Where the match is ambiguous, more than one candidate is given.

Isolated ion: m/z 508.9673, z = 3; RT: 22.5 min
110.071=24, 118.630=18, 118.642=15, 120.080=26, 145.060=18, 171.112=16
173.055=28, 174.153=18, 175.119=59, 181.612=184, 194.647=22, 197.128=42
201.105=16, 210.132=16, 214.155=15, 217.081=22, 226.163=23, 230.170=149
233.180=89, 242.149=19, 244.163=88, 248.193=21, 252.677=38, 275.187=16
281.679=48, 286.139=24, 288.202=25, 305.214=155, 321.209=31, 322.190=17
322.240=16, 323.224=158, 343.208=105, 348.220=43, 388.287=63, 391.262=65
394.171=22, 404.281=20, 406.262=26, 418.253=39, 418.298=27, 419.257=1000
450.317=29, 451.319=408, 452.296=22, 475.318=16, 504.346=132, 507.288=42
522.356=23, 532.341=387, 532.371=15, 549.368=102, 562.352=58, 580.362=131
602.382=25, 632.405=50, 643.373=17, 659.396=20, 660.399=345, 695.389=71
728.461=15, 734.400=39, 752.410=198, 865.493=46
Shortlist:
  [TMTpro]-NIQLGDEK[TMTpro] (confidence 99%)
Modifications: a TMTpro tag on the N-terminus and a TMTpro tag on K8
Elemental formula: C54[13C]14H115N13[15N]4O21
Precursor mass error: -0.3 ppm
Bonds covered: 7 of 7
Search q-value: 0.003
From protein: Myotubularin-related protein 10 (MTMR10, Q9NXD2)
Location: 523-530
Order taken from the database: none
Peak annotations: int(GD-28) 145.06, int(LG) 171.11, int(GD) 173.06, int(IQ-28) 214.16, y1^2 226.16, int(IQ) 242.15, y2-18^2 281.68, int(LGD) 286.14, whole tag 305.21, a1 391.26, b1 419.26, y1 451.32, a2 504.35, b2 532.34, y2-18 562.35, y2 580.36, a3 632.41, b3-17 643.37, b3 660.40, y3 695.39, y4-18 734.40, y4 752.41, y5 865.49

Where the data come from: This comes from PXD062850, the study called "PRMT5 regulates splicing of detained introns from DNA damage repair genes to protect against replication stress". The biological material was derived from Homo sapiens. Sample details: material: Merkel cell carcinoma cells. Protease: trypsin. Mass spectrometer: Orbitrap Eclipse. Fragmentation method: HCD.